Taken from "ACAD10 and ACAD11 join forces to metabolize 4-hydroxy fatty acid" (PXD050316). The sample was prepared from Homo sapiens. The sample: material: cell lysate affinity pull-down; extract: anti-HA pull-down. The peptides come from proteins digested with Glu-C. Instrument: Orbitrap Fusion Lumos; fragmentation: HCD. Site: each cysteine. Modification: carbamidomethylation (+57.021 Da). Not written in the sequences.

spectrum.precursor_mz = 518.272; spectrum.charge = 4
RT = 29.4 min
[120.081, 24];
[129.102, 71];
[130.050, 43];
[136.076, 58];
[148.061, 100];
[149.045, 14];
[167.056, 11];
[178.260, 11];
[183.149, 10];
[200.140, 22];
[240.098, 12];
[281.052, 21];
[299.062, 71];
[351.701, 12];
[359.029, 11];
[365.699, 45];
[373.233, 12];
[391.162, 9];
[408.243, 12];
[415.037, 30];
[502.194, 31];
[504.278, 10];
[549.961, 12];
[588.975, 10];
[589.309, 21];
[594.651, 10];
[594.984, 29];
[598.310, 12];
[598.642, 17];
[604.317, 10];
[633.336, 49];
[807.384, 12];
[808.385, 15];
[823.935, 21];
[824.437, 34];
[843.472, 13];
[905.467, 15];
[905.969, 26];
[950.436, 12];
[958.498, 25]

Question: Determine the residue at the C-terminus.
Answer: Residue: glutamate (E).

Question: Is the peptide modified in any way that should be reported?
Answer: None.

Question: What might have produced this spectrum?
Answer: LYREAPIDKKGNFNYIE - 0.99

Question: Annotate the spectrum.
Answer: y1 = 148.061 | Y immonium = 136.076 | b5 = 633.336 | b6^2 = 365.699 | y1-H2O = 130.050 | b14^2 iso1 = 824.437 | b15^2 iso1 = 905.969 | b8 = 958.498 | F immonium = 120.081 | b14^2 = 823.935 | y15^3 = 598.642 | b15^2 = 905.467 | b7 = 843.472

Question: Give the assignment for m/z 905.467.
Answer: The peak at m/z 905.467 is b15^2: the first 15 residues (LYREAPIDKKGNFNY), charge 2+.

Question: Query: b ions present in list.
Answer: b5, b6, b7, b8, b14 and b15.